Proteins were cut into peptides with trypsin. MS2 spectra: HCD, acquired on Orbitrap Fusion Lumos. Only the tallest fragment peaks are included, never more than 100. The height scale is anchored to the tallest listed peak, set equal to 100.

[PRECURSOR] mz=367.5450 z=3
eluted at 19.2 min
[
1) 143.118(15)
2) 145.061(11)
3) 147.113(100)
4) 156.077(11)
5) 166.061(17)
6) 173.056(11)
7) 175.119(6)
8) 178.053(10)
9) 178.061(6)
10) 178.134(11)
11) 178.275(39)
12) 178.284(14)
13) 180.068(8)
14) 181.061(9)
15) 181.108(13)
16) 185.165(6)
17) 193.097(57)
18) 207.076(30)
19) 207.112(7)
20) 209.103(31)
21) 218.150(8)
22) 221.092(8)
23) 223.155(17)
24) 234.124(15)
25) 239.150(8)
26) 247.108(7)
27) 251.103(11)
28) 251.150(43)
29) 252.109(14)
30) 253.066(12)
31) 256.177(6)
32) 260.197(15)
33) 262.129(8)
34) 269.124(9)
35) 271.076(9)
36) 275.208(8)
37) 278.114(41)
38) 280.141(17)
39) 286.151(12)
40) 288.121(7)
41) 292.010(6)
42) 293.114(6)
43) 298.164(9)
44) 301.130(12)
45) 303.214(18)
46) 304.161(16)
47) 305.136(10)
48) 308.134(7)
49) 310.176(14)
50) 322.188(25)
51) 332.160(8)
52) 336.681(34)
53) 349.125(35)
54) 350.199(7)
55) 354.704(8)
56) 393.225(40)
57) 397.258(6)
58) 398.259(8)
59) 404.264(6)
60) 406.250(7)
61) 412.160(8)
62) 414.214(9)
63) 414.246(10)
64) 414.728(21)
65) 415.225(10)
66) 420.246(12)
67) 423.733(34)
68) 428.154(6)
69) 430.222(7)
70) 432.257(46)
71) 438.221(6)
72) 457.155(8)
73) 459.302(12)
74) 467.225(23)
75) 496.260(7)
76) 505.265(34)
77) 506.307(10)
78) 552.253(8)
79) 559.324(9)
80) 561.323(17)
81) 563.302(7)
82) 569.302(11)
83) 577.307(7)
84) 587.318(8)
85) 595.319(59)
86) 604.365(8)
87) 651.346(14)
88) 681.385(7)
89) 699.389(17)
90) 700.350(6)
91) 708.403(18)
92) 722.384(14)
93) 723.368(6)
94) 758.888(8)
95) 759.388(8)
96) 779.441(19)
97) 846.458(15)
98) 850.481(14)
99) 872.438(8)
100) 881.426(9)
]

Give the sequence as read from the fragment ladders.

The neutral mass calculated from the precursor m/z 367.5450 and charge 3+ is 1099.613 Da.

y series, read from the C-terminus, beginning at water plus a proton (19.018):
y1 147.113: +128.095 = K
y2 303.214: +156.101 = R
y3 432.257: +129.043 = E
y4 595.319: +163.062 = Y
y5 708.403: +113.084 = L/I
y6 779.441: +71.038 = A
y7 850.481: +71.040 = A
From the last y ion to the intact peptide (MH+): 250.14 = a gap that could be H + L/I

b ladder, read from the N-terminal end, beginning with a proton (1.007):
b2 251.150: +250.143 = a gap that could be H + L/I
b3 322.188: +71.038 = A
b4 393.225: +71.037 = A
b5 506.307: +113.082 = L/I

Result: (250.143 Da)AALYERK, incomplete where a mass is shown. Leu and Ile weigh the same, so both are written L.

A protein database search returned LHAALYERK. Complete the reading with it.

250.143 Da is LH, whose residues add up to 250.143.
Total: 1099.614 Da calculated, 1099.613 Da from the precursor.

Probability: 0.99
Matched peaks:
147.113 → y1
595.319 → y4
432.257 → y3
251.150 → b2
393.225 → b4
322.188 → b3
779.441 → y6
708.403 → y5
303.214 → y2
280.141 → int HAA
223.155 → a2
850.481 → y7
506.307 → b5
414.246 → y3-H2O
298.164 → y4 2+
354.704 → y5 2+
577.307 → y4-H2O